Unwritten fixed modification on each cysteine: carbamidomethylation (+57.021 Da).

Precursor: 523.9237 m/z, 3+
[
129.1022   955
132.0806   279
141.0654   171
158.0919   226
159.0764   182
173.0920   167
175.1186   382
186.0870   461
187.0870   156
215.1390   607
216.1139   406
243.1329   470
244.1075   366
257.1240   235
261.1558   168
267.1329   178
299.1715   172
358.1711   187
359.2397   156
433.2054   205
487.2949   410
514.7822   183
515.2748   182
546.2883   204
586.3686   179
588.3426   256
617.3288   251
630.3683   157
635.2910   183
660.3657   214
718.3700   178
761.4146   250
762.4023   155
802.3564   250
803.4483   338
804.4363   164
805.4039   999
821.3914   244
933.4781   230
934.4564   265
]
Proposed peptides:
1) NAGQHCGTSAVQAIR (fairly confident)
Modifications: only the fixed ones
Elemental formula: C62H104N24O22S
Monoisotopic mass: 1568.7478 Da
Precursor error: +1.0 ppm
Share of listed intensity explained: 16%
Cleavages seen: 5 of 14
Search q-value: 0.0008
Stretches of unproven order: N1-A2, G3-A10, A13-I14
Peaks accounted for:
175.1186 y1
359.2397 y3
487.2949 y4
586.3686 y5
186.0870 b2
158.0919 a2

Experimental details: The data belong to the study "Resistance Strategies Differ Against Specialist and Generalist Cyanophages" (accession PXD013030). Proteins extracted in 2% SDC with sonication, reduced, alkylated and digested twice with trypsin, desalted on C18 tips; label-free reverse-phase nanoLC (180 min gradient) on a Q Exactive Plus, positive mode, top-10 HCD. Conditions of this sample: organism: Synechococcus; treatment: cyanophage infection. Peptides were produced with trypsin as the protease. Acquired with HCD fragmentation.